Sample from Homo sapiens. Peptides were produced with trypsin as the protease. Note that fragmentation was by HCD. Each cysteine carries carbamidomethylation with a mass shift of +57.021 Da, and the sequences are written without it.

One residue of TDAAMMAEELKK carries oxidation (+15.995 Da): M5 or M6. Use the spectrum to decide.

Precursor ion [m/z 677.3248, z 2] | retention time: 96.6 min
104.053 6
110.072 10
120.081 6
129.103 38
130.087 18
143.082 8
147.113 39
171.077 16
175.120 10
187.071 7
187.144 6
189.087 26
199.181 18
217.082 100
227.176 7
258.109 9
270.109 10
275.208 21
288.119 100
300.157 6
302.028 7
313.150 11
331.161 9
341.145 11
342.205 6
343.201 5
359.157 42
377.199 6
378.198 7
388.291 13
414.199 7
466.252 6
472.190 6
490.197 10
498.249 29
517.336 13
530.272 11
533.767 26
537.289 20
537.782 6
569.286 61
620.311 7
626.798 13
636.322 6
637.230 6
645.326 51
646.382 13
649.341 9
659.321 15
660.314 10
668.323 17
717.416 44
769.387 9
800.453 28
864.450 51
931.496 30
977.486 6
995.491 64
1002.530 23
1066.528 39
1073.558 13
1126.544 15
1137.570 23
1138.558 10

The modification is on M6: TDAAMM(+15.99)AEELKK. Ion(s) b_5 at 490.197 and y_7 at 864.450: match for M6, no match for M5.

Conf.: 99%
Assigned peaks: immonium M (104.05), y_1-H2O (129.10), y_1-NH3 (130.09), int(AA) (143.08), y_1 (147.11), int(DA) (187.07), a_2 (189.09), b_2 (217.08), int(DAA) (258.11), b_3-H2O (270.11), y_2 (275.21), b_3 (288.12), a_4 (331.16), b_4-H2O (341.15), b_4 (359.16), y_3 (388.29), y_8-CH4SO++ (466.25), b_5-H2O (472.19), b_5 (490.20), y_8++ (498.25), y_4 (517.34), y_9++ (533.77), y_10-CH4SO++ (537.29), y_10++ (569.29), y_11++ (626.80), b_6 (637.23), precursor-CH4SO++ (645.33), y_5 (646.38), precursor-H2O++ (668.32), y_6 (717.42), y_7-CH4SO (800.45), y_7 (864.45), y_8-CH4SO (931.50), y_8-H2O (977.49), y_8 (995.49), y_9-CH4SO (1002.53), y_9 (1066.53), y_10 (1137.57)